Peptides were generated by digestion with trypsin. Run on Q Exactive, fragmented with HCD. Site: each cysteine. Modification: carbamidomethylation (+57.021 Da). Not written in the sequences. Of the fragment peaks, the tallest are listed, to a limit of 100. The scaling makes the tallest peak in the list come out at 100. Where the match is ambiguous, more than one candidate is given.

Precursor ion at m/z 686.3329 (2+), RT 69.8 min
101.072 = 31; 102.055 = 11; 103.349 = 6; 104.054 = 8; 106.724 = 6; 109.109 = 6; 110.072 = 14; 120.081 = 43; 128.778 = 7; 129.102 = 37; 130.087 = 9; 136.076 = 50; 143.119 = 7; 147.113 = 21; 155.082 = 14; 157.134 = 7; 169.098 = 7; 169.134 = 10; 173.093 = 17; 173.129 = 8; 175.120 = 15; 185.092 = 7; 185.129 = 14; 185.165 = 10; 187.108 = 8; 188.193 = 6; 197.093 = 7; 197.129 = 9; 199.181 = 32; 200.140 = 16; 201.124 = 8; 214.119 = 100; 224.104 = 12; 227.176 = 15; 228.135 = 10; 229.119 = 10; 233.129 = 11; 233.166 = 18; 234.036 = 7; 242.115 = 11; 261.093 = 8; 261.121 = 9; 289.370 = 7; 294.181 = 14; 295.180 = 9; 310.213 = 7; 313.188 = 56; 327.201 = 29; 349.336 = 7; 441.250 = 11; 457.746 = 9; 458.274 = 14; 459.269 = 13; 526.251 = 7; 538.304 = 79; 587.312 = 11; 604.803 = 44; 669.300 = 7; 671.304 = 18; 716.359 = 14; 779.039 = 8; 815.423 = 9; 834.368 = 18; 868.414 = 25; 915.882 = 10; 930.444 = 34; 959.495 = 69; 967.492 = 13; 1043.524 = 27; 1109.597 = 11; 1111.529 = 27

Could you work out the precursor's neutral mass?
1370.651 Da, found by subtracting 1.00728 from the m/z and multiplying the difference by 2.

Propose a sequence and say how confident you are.
YPGSVSQDPFFK (99%)

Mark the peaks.
101.072 → Imm-Q
120.081 → Imm-F
129.102 → y1-18
130.087 → y1-17
136.076 → Imm-Y
147.113 → y1
224.104 → internal PGS-18
233.129 → a2
242.115 → internal PGS
261.121 → b2
294.181 → y2
441.250 → y3
538.304 → y4
604.803 → y11^2
834.368 → b8
868.414 → y7
967.492 → y8

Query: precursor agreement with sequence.
Computed m/z 686.3326, giving +0.4 ppm error.